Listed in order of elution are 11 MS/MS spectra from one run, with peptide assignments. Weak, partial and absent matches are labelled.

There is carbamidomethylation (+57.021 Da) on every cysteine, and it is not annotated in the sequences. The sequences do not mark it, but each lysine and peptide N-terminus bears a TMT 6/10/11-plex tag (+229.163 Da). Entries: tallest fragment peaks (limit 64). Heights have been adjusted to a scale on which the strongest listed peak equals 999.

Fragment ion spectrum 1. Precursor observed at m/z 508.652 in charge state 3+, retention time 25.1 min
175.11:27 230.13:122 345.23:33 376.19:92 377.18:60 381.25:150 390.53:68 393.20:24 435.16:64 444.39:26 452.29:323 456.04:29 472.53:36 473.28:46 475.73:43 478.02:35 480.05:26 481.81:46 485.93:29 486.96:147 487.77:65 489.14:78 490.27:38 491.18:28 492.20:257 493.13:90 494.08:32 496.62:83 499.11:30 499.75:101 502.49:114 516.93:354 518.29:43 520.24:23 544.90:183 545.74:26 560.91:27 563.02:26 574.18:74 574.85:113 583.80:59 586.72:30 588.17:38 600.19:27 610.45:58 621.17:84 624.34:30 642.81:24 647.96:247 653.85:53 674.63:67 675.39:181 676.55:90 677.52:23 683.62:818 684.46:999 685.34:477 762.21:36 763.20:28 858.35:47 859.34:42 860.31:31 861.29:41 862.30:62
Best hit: FDEGKLK
Est. probability: 0.95
Monoisotopic mass: 1522.9328 Da
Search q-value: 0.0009
Taxon: Homo sapiens
Order not shown by the fragments: F1-D2, G4-K5
Peak labels: 376.19 = y1 +K, 489.14 = y2 +L, 452.29 = y4^2 +GK, 516.93 = y5^2 +E, 492.20 = b2 +FD, 621.17 = b3 +E, 518.29 = b5^2 +GK, 574.85 = b6^2 or y6^2, 493.13 = b2 M+1

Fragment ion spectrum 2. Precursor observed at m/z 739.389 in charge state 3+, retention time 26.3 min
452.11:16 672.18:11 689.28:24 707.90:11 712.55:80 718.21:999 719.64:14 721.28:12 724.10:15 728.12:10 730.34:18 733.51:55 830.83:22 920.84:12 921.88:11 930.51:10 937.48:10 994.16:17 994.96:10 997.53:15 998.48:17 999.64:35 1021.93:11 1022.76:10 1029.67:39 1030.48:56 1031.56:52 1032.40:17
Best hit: AMEMTWNNM[Oxidation]EKK
Est. probability: 0.40
Close rivals: AMEM[Oxidation]TWNNMEKK - 0.25; AM[Oxidation]EMTWNNMEKK - 0.25
Same sequence; the site is what is uncertain.
Taxon: Homo sapiens
Peak labels (best match): 712.55 = y7^2

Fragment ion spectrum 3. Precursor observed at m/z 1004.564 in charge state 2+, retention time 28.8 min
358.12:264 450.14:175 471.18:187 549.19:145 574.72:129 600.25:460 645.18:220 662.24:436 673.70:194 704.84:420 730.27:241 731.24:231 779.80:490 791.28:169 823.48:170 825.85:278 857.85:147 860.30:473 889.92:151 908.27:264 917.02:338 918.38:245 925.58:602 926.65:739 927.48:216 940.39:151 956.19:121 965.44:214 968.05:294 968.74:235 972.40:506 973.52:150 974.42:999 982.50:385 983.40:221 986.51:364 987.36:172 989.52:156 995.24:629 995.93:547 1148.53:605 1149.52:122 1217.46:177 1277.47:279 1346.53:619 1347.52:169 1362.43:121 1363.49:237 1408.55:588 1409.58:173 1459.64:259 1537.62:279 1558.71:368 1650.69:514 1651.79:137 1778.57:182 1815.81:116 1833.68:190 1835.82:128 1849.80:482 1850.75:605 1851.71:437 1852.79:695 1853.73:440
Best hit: QLEMEKEIVSSTR
Est. probability: 0.99
Monoisotopic mass: 2007.1076 Da
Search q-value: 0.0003
Taxon: Homo sapiens
Order not shown by the fragments: S11-R13
Peak labels: 450.14 = y4, 549.19 = y5 +V, 662.24 = y6 +I, 791.28 = y7 +E, 1148.53 = y8 +K, 574.72 = y8^2, 1277.47 = y9 +E, 1408.55 = y10 +M, 704.84 = y10^2, 1537.62 = y11 +E, 1650.69 = y12 +L, 825.85 = y12^2, 358.12 = b1 +Q, 471.18 = b2 +L, 600.25 = b3 +E, 731.24 = b4 +M, 860.30 = b5 +E, 1217.46 = b6 +K, 1346.53 = b7 +E, 673.70 = b7^2, 1459.64 = b8 +I, 730.27 = b8^2, 1558.71 = b9 +V, 779.80 = b9^2, 823.48 = b10^2 +S, 645.18 = y6-17, 1815.81 = b12-18, 995.24 = precursor-18^2, 1149.52 = y8 M+1, 1347.52 = b7 M+1, 1409.58 = y10 M+1, 1651.79 = y12 M+1

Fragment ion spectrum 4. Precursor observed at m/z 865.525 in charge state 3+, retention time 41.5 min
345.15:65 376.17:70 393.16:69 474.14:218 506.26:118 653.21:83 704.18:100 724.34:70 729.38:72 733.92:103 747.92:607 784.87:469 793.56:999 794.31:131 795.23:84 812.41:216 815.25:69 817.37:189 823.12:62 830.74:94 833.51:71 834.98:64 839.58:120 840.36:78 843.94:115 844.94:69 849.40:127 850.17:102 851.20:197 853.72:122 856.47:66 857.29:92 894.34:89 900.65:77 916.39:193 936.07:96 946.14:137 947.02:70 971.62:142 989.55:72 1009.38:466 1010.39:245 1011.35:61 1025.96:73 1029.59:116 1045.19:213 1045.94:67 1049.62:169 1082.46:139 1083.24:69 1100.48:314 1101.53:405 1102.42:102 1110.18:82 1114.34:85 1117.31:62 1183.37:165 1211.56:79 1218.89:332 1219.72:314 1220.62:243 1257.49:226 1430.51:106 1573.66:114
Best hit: YIFAAVDQKPSVISLQK
Est. probability: 0.99
Monoisotopic mass: 2593.5452 Da
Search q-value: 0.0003
Taxon: Homo sapiens
Order not shown by the fragments: P10-S11
Peak labels: 376.17 = y1 +K, 704.18 = y4 +SLQ, 817.37 = y5 +I, 916.39 = y6 +V, 1100.48 = y8 +PS, 729.38 = y9^2 +K, 793.56 = y10^2 +Q, 851.20 = y11^2 +D, 900.65 = y12^2 +V, 936.07 = y13^2 +A, 971.62 = y14^2 +A, 1045.19 = y15^2 +F, 1101.53 = y16^2 +I, 393.16 = b1 +Y, 506.26 = b2 +I, 653.21 = b3 +F, 724.34 = b4 +A, 894.34 = b6 +AV, 1009.38 = b7 +D, 747.92 = b9^2 +QK, 946.14 = b13^2, 989.55 = b14^2 +S, 1045.94 = b15^2 +L, 1110.18 = b16^2 +Q, 830.74 = b11-18^2, 1010.39 = b7 M+1

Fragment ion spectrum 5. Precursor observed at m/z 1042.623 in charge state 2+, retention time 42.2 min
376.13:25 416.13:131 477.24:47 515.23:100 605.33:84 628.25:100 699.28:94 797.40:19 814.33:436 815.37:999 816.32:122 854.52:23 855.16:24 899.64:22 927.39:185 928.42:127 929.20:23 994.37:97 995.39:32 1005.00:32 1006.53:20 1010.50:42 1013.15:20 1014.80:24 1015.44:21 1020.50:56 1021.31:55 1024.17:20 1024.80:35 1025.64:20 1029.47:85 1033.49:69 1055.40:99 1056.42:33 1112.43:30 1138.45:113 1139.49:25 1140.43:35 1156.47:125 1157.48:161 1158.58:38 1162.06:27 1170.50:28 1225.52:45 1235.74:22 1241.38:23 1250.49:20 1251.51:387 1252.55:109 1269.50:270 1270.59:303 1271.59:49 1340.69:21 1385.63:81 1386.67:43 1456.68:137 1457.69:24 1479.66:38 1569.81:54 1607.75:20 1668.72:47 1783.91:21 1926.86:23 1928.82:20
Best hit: ADVIADIQTIPIQTK
Est. probability: 0.99
Monoisotopic mass: 2083.2295 Da
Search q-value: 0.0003
Taxon: Homo sapiens
Order not shown by the fragments: P11-I12
Peak labels: 376.13 = y1 +K, 477.24 = y2 +T, 605.33 = y3 +Q, 815.37 = y5 +PI, 928.42 = y6 +I, 1029.47 = y7 +T, 1157.48 = y8 +Q, 1270.59 = y9 +I, 1385.63 = y10 +D, 1456.68 = y11 +A, 1569.81 = y12 +I, 1668.72 = y13 +V, 1783.91 = y14 +D, 416.13 = b2 +AD, 515.23 = b3 +V, 628.25 = b4 +I, 699.28 = b5 +A, 814.33 = b6 +D, 927.39 = b7 +I, 1055.40 = b8 +Q, 1156.47 = b9 +T, 1269.50 = b10 +I, 1479.66 = b12 +PI, 1607.75 = b13 +Q, 797.40 = y5-18, 1140.43 = y8-17, 1138.45 = b9-18, 1251.51 = b10-18, 1033.49 = precursor-18^2, 816.32 = y5 M+1, 1056.42 = b8 M+1, 1158.58 = y8 M+1, 1271.59 = y9 M+1, 1386.67 = y10 M+1, 1457.69 = y11 M+1

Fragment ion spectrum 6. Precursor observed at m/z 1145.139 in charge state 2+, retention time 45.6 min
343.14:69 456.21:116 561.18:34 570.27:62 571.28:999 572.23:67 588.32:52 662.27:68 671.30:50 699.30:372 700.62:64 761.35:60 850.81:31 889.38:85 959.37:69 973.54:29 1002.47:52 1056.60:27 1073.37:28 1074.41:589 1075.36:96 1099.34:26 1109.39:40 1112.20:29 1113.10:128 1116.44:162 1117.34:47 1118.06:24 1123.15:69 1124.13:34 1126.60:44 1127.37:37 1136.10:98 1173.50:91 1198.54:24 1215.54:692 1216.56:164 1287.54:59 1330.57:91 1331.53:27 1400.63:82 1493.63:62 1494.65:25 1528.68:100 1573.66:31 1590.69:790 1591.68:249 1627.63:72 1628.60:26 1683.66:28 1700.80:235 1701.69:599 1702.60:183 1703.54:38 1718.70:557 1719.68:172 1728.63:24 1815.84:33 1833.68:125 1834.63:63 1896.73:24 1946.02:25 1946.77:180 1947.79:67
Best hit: ILDQPYDVNLQVTSVLSR
Est. probability: 0.99
Monoisotopic mass: 2288.2579 Da
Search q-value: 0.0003
Taxon: Homo sapiens
Order not shown by the fragments: V15-R18
Peak labels: 561.18 = y5, 662.27 = y6 +T, 761.35 = y7 +V, 889.38 = y8 +Q, 1002.47 = y9 +L, 1116.44 = y10 +N, 1215.54 = y11 +V, 1330.57 = y12 +D, 1493.63 = y13 +Y, 1590.69 = y14 +P, 1718.70 = y15 +Q, 1833.68 = y16 +D, 1946.77 = y17 +L, 343.14 = b1 +I, 456.21 = b2 +L, 571.28 = b3 +D, 699.30 = b4 +Q, 959.37 = b6 +PY, 1074.41 = b7 +D, 1173.50 = b8 +V, 1287.54 = b9 +N, 1400.63 = b10 +L, 1528.68 = b11 +Q, 1627.63 = b12 +V, 1815.84 = b14 +TS, 1198.54 = y11-17, 1573.66 = y14-17, 1701.69 = y15-17, 850.81 = y15-18^2, 671.30 = a4, 1700.80 = y15-18 or a13, 1136.10 = precursor-18^2, 572.23 = b3 M+1, 1075.36 = b7 M+1, 1117.34 = y10 M+1, 1216.56 = y11 M+1, 1331.53 = y12 M+1, 1494.65 = y13 M+1, 1591.68 = y14 M+1, 1628.60 = b12 M+1, 1702.60 = y15-17 M+1, 1719.68 = y15 M+1, 1834.63 = y16 M+1, 1947.79 = y17 M+1

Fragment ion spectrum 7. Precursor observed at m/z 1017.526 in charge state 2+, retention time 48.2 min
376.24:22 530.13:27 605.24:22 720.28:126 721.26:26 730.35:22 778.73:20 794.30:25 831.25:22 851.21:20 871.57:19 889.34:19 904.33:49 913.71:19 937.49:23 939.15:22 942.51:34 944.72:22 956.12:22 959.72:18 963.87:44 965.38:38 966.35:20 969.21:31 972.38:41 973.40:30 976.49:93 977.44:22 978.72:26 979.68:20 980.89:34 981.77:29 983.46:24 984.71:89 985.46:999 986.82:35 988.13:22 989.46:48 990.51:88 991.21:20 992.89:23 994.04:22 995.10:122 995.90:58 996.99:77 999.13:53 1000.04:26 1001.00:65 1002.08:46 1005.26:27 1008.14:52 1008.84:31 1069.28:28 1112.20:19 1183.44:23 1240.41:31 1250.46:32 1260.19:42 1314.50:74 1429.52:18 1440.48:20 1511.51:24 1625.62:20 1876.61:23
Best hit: DFLDMNFQSLAM[Oxidation]K
Est. probability: 0.90
Monoisotopic mass: 2033.0368 Da
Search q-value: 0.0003
Taxon: Homo sapiens
Order not shown by the fragments: D1-L3, F7-Q8, S9-A11
Peak labels: 376.24 = y1 +K, 794.30 = y5, 1183.44 = y8 +NFQ, 1314.50 = y9 +M, 605.24 = b3 +DFL, 720.28 = b4 +D, 965.38 = b6 +MN, 1240.41 = b8 +FQ, 1511.51 = b11 +SLA, 904.33 = y6-18, 937.49 = a6, 721.26 = b4 M+1, 966.35 = b6 M+1

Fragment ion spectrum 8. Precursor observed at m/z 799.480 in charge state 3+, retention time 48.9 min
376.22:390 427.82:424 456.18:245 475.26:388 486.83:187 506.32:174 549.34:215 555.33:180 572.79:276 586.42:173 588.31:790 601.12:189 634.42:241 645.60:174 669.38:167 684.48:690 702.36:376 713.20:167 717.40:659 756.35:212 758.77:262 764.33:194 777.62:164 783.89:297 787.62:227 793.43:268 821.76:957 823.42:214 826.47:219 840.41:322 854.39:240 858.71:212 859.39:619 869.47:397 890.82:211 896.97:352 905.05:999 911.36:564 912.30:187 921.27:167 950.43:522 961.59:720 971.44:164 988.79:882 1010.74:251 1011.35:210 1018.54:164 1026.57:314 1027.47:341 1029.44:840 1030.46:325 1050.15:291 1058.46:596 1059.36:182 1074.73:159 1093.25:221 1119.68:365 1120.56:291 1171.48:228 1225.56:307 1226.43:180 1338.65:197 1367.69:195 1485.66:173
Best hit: LIVNSLCPVIFGHELVK
Est. probability: 0.99
Monoisotopic mass: 2395.4067 Da
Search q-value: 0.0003
Taxon: Homo sapiens
Order not shown by the fragments: P8-V9
Peak labels: 376.22 = y1 +K, 475.26 = y2 +V, 588.31 = y3 +L, 717.40 = y4 +E, 854.39 = y5 +H, 427.82 = y5^2, 911.36 = y6 +G, 1058.46 = y7 +F, 1171.48 = y8 +I, 586.42 = y8^2, 1367.69 = y10 +PV, 684.48 = y10^2, 764.33 = y11^2 +C, 921.27 = y14^2 +NSL, 971.44 = y15^2 +V, 1027.47 = y16^2 +I, 555.33 = b3 +LIV, 669.38 = b4 +N, 756.35 = b5 +S, 869.47 = b6 +L, 1029.44 = b7 +C, 1225.56 = b9 +PV, 1338.65 = b10 +I, 1485.66 = b11 +F, 840.41 = b13^2 +GH, 905.05 = b14^2 +E, 961.59 = b15^2 +L, 1018.54 = y16-18^2, 456.18 = b2 or y6^2, 1011.35 = b16^2 or b7-18, 793.43 = precursor-18^3, 912.30 = y6 M+1, 1030.46 = b7 M+1, 1059.36 = y7 M+1, 1226.43 = b9 M+1

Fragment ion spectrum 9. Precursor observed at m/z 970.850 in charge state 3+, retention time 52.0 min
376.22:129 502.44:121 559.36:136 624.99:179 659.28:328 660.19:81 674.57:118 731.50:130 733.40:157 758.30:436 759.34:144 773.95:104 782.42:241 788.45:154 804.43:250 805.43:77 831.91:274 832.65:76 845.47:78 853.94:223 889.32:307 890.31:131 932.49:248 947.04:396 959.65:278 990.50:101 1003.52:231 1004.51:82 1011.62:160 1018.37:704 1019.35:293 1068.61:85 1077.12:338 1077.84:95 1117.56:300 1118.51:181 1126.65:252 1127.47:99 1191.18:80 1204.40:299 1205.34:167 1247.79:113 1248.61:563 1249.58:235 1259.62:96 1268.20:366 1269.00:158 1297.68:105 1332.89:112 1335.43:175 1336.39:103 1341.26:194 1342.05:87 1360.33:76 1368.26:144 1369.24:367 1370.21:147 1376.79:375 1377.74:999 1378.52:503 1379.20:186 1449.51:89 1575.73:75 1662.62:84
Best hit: SVNEVMEWMNNVMNAQAKK
Est. probability: 0.99
Monoisotopic mass: 2909.5170 Da
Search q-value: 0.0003
Taxon: Homo sapiens
Order not shown by the fragments: none
Peak labels: 376.22 = y1 +K, 733.40 = y2 +K, 804.43 = y3 +A, 932.49 = y4 +Q, 1003.52 = y5 +A, 502.44 = y5^2, 1117.56 = y6 +N, 559.36 = y6^2, 1248.61 = y7 +M, 624.99 = y7^2, 731.50 = y9^2 +NV, 1575.73 = y10 +N, 788.45 = y10^2, 853.94 = y11^2 +M, 947.04 = y12^2 +W, 1011.62 = y13^2 +E, 1077.12 = y14^2 +M, 1126.65 = y15^2 +V, 1191.18 = y16^2 +E, 832.65 = y17^3 +N, 1297.68 = y18^2 +V, 659.28 = b4, 758.30 = b5 +V, 889.32 = b6 +M, 1018.37 = b7 +E, 1204.40 = b8 +W, 1335.43 = b9 +M, 1449.51 = b10 +N, 782.42 = b11^2 +N, 1662.62 = b12 +V, 831.91 = b12^2, 1268.20 = b18^2, 674.57 = y13^3 or y8^2, 660.19 = b4 M+1, 759.34 = b5 M+1, 805.43 = y3 M+1, 890.31 = b6 M+1, 1004.51 = y5 M+1, 1019.35 = b7 M+1, 1118.51 = y6 M+1, 1205.34 = b8 M+1, 1249.58 = y7 M+1, 1336.39 = b9 M+1

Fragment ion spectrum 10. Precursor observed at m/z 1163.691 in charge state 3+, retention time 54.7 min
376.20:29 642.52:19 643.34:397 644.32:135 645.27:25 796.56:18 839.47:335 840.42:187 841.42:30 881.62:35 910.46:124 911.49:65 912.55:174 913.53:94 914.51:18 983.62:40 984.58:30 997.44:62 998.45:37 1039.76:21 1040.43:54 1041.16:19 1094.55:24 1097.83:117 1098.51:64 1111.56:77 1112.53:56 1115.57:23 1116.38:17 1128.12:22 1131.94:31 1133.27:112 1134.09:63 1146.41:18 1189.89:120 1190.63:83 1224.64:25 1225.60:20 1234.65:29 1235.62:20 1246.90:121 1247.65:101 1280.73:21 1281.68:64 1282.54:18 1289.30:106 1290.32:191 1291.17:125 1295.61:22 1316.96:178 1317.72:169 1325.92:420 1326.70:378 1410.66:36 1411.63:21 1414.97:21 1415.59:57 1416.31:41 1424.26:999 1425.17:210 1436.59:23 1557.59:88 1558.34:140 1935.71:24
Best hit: VKIIPPQPMEGLGFLDALNSAPVPGIK
Est. probability: 0.99
Monoisotopic mass: 3488.0449 Da
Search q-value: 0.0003
Taxon: Homo sapiens
Order not shown by the fragments: V1-I4, P5-Q7, P8-L12, G13-F14, P22-V23, P24-I26
Peak labels: 376.20 = y1 +K, 643.34 = y4 +PGI, 839.47 = y6 +PV, 910.46 = y7 +A, 997.44 = y8 +S, 1111.56 = y9 +N, 1224.64 = y10 +L, 1295.61 = y11 +A, 1410.66 = y12 +D, 1128.12 = y20^2, 1289.30 = y23^2 +PPQ, 912.55 = b4, 1234.65 = b7 +PPQ, 881.62 = b12^2, 983.62 = b14^2 +GF, 1097.83 = b16^2 +LD, 1133.27 = b17^2 +A, 1189.89 = b18^2 +L, 1246.90 = b19^2 +N, 1290.32 = b20^2 +S, 1325.92 = b21^2 +A, 1424.26 = b23^2 +PV, 1557.59 = b26^2 +PGI, 1094.55 = y9-17, 1316.96 = b21-18^2, 644.32 = y4 M+1, 840.42 = y6 M+1, 911.49 = y7 M+1, 913.53 = b4 M+1, 998.45 = y8 M+1, 1112.53 = y9 M+1, 1225.60 = y10 M+1, 1235.62 = b7 M+1, 1411.63 = y12 M+1

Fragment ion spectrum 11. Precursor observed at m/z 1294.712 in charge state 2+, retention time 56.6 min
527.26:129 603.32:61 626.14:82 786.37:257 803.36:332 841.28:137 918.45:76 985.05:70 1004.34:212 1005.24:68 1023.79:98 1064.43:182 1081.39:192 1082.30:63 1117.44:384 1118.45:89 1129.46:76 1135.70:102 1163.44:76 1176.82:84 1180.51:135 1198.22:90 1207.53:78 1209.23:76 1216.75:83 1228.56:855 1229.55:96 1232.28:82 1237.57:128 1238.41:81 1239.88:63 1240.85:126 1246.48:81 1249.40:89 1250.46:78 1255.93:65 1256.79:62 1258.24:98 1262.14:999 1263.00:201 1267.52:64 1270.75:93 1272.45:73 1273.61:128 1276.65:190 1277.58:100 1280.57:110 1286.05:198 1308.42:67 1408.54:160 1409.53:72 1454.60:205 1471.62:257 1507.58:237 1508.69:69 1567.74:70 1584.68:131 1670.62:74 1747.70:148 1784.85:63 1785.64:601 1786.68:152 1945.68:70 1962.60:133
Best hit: APEVSQYIYQVYDSILKN
Est. probability: 0.99
Monoisotopic mass: 2587.3940 Da
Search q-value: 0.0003
Taxon: Homo sapiens
Order not shown by the fragments: A1-E3, S5-Q6, S14-I15, L16-K17
Peak labels: 603.32 = y3 +LKN, 803.36 = y5 +SI, 918.45 = y6 +D, 1081.39 = y7 +Y, 1180.51 = y8 +V, 1308.42 = y9 +Q, 1471.62 = y10 +Y, 1584.68 = y11 +I, 1747.70 = y12 +Y, 527.26 = b3 +APE, 626.14 = b4 +V, 841.28 = b6 +SQ, 1004.34 = b7 +Y, 1117.44 = b8 +I, 1280.57 = b9 +Y, 1408.54 = b10 +Q, 1507.58 = b11 +V, 1670.62 = b12 +Y, 1785.64 = b13 +D, 1228.56 = b17^2, 786.37 = y5-17, 1064.43 = y7-17, 1163.44 = y8-17, 1454.60 = y10-17, 1567.74 = y11-17, 1005.24 = b7 M+1, 1082.30 = y7 M+1, 1118.45 = b8 M+1, 1409.53 = b10 M+1, 1508.69 = b11 M+1, 1786.68 = b13 M+1

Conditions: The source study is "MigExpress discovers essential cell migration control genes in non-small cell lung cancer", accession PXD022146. The sample analysed here came from Homo sapiens. Urea lysis, in-solution tryptic digestion, SepPAK cleanup, TMT10plex labelling, trimodal mixed-mode fractionation into 32 fractions; DDA multi-notch MS3 on Orbitrap Fusion Lumos, 1 h gradient per fraction. The sample: material: cultured cells (cell lysate); medium: RPMI with 10% FBS. The sample was digested using trypsin. MS2 spectra: CID, acquired on Orbitrap Fusion Lumos. Low-resolution MS/MS; allow 0.5 m/z on fragment masses.